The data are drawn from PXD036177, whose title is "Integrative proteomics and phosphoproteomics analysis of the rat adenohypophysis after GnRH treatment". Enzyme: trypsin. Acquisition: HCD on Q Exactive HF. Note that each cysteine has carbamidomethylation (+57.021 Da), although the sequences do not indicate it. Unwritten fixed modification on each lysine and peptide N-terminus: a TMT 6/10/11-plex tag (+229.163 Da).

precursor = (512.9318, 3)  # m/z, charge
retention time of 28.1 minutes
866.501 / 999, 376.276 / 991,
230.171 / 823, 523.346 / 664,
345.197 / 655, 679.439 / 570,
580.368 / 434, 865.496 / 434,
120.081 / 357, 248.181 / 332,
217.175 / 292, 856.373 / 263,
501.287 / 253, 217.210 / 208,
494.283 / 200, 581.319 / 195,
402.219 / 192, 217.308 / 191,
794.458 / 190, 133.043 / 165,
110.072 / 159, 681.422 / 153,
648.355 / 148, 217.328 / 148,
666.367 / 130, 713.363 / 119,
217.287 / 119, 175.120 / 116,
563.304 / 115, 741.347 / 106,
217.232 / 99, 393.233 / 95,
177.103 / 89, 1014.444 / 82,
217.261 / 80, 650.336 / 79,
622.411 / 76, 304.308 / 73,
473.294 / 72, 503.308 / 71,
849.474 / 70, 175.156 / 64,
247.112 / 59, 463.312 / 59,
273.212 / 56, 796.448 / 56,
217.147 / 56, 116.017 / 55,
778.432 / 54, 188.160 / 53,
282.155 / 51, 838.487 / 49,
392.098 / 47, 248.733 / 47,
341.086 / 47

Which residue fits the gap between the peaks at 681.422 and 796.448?
The gap amounts to 115.026; the matching residue is aspartate (D) at residue mass 115.027.

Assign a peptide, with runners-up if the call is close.
* YTSCDTGFK - very high

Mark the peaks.
120.081 -> immonium F; 133.043 -> immonium C(cam); 230.171 -> whole tag; 376.276 -> y(1); 393.233 -> b(1); 494.283 -> b(2); 523.346 -> y(2); 563.304 -> b(3)-H2O; 580.368 -> y(3); 581.319 -> b(3); 681.422 -> y(4); 741.347 -> b(4); 778.432 -> y(5)-H2O; 796.448 -> y(5); 856.373 -> b(5); 1014.444 -> b(7)

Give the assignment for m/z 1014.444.
The peak at m/z 1014.444 belongs to b(7), i.e. the first 7 residues (YTSCDTG), charge 1+.

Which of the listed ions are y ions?
y1, y2, y3, y4 and y5.

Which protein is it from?
Cytosolic purine 5'-nucleotidase (Nt5c2, D3ZMY7), residues 178 to 186.

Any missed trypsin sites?
Zero missed sites.